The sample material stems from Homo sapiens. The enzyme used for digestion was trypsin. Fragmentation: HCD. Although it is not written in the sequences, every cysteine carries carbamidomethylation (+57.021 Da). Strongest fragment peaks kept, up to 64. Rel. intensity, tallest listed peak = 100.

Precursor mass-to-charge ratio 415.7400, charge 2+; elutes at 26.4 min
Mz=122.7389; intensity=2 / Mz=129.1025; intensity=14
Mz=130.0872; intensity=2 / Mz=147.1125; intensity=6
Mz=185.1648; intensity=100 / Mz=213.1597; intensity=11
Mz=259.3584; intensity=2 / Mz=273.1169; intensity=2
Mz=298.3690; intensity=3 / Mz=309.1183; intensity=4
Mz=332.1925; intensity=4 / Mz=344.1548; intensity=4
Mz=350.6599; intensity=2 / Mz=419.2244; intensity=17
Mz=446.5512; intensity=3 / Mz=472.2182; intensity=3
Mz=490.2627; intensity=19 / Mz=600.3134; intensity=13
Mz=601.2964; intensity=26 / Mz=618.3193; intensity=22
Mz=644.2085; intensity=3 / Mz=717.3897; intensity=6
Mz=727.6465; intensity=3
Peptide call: LVQASGQK, probability 99%
Elemental formula: C35H63N11O12 | Mass error: -0.4 ppm | Explained intensity: 91% | Protein: Sphingosine 1-phosphate receptor 4 (S1PR4, O95977) | Observed mass: 829.465 Da
Peak identities: 129.10 y1-H2O, 130.09 y1-NH3, 147.11 y1, 185.16 a2, 213.16 b2, 273.12 internal SGQ, 332.19 y3, 344.15 internal QASG, 419.22 y4, 490.26 y5, 600.31 y6-H2O, 601.30 y6-NH3, 618.32 y6, 717.39 y7